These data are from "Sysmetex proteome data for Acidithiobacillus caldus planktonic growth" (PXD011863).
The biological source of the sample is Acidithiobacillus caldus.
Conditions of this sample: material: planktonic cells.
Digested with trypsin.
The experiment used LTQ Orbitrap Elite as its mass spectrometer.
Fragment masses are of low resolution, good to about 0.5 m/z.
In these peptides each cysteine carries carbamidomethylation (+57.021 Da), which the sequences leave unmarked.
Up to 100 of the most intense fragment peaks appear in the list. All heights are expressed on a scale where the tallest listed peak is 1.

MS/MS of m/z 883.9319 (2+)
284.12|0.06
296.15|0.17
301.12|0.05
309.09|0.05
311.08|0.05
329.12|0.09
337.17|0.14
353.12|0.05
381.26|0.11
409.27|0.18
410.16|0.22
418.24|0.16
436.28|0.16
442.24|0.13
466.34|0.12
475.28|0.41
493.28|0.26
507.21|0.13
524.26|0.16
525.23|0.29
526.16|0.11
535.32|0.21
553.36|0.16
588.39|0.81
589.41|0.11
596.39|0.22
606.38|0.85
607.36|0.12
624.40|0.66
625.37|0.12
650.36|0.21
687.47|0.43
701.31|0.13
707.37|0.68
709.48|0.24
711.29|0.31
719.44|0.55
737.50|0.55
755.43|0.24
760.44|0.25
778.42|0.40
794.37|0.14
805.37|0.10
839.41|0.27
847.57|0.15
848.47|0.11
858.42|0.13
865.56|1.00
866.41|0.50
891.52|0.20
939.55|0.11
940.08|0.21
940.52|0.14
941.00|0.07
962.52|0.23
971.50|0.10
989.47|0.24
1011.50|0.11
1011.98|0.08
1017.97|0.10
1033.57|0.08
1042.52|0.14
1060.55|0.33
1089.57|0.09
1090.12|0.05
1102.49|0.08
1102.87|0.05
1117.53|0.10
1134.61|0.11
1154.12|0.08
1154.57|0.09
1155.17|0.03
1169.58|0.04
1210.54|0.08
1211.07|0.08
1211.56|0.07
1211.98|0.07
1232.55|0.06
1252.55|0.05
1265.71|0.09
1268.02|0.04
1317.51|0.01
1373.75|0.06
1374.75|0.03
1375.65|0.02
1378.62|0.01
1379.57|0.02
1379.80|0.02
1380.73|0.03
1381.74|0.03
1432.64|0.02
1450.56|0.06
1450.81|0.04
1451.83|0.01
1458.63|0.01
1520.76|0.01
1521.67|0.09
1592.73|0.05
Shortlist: {"AMADLMTAALAGDFAAAR": "99%"}
Theoretical neutral mass: 1765.8491 Da | Intensity explained: 28% | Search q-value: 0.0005 | Protein: 4-hydroxy-tetrahydrodipicolinate synthase (dapA, A0A1E7YVX1) | Protein positions: 216-233 | Taxon: Acidithiobacillus caldus | Neutral mass: 1765.849 Da | Order not fixed by the main ion series: A1-L5
Identified fragments: 535.32 y5, 650.36 y6 +D, 707.37 y7 +G, 778.42 y8 +A, 891.52 y9 +L, 962.52 y10 +A, 1033.57 y11 +A, 1134.61 y12 +T, 1265.71 y13 +M, 805.37 b8, 989.47 b10 +AL, 1060.55 b11 +A, 1117.53 b12 +G, 1232.55 b13 +D, 1379.57 b14 +F, 1450.56 b15 +A, 1521.67 b16 +A, 1592.73 b17 +A, 760.44 y8-H2O, 624.40 y13-H2O++, 858.42 b9-H2O, 971.50 b10-H2O, 1042.52 b11-H2O, 1432.64 b15-H2O, 1089.57 a12